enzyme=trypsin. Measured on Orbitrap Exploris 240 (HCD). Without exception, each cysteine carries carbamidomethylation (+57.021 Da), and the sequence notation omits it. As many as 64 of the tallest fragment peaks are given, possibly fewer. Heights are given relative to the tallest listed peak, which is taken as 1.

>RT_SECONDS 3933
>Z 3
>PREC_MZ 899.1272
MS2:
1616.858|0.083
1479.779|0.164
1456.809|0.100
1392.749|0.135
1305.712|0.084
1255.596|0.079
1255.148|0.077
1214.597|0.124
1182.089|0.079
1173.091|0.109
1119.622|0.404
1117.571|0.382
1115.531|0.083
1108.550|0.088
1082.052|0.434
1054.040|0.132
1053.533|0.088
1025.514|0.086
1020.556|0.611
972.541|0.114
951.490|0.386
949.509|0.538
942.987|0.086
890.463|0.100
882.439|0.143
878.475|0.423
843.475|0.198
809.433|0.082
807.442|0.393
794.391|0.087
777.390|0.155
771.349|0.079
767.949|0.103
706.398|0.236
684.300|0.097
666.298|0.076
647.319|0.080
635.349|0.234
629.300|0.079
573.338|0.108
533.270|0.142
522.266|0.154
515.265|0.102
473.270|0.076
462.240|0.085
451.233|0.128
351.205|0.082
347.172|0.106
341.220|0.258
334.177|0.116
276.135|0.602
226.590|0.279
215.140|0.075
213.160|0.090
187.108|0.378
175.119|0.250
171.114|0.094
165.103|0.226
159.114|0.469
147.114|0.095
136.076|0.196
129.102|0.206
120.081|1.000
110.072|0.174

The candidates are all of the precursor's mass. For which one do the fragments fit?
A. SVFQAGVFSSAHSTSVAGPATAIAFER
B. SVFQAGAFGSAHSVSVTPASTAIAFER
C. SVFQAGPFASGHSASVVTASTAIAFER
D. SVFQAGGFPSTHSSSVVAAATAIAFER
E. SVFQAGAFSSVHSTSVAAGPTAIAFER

Option: D; peptide: SVFQAGGFPSTHSSSVVAAATAIAFER.

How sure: very high, 99%
Peak assignments: immonium H at 110.072, immonium F at 120.081, a2 at 159.114, internal VA at 171.114, y1 at 175.119, b2 at 187.108, internal FQ at 276.135, b3 at 334.177, internal VVAA at 341.220, internal FQA at 347.172, y3 at 451.233, b4 at 462.240, b5-H2O at 515.265, y4 at 522.266, b5 at 533.270, b7-H2O at 629.300, y5 at 635.349, b7 at 647.319, y6 at 706.398, b8 at 794.391, y7 at 807.442, y8 at 878.475, y19-NH3++ at 942.987, y9 at 949.509, y19++ at 951.490, y10 at 1020.556, y21++ at 1053.533, y21++ 13C at 1054.040, y22++ at 1082.052, y23-H2O++ at 1108.550, y23++ at 1117.571, y11 at 1119.622, y24-NH3++ at 1173.091, y25++ at 1255.148, y13 at 1305.712, y14 at 1392.749, y15 at 1479.779, y16 at 1616.858